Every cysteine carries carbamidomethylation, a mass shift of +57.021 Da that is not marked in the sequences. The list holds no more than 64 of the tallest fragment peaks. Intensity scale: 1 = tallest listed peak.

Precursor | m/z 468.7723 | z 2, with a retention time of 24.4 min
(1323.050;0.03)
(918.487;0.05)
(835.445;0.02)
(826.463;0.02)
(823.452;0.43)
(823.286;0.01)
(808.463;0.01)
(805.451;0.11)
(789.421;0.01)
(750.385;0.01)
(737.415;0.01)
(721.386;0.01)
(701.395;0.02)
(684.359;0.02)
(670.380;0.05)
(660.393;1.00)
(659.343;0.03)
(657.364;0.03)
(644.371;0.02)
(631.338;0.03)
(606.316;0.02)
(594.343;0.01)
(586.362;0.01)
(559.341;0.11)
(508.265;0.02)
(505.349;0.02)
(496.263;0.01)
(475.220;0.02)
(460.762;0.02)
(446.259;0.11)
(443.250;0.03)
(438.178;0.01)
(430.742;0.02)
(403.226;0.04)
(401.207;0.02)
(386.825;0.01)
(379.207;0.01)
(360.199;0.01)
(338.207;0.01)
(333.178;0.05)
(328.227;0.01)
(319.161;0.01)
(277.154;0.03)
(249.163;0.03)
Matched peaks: y3 333.178, y4 446.259, y5 559.341, y6 660.393, y7 823.452, b2 277.154, y7-H2O 805.451, y7-H2O²⁺ 403.226, b5-H2O 586.362, b6-H2O 701.395, a2 249.163, internal-TLID 443.250
Potential peptides:
- LYTLIDAK (prob. 99%)
Chemical formula: C44H73N9O13 | Calculated monoisotopic mass: 935.5328 Da | Precursor mass error: -2.9 ppm | Share of listed intensity explained: 76% | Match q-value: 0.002 | Protein: Tenascin-N (AM587_10006503, A0A0W8DZG7) | Organism: Phytophthora nicotianae | Observed mass: 935.530 Da | Residues the ladder does not order: D6-K8

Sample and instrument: The sample originates from Phytophthora nicotianae. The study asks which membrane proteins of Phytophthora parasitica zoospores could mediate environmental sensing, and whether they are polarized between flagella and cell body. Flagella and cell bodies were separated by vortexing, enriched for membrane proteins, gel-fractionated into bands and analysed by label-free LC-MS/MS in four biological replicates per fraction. Conditions of this sample: material: zoospore cell body membrane fraction; time: zoospore stage; medium: V8 liquid medium, then 2% water agar for 7 days, zoospores released in water; extract: membrane-enriched (Mem-PER), SDS-PAGE gel band in-gel tryptic digest. Enzyme used for proteolysis: trypsin. The mass spectrometer used for acquisition was timsTOF Pro.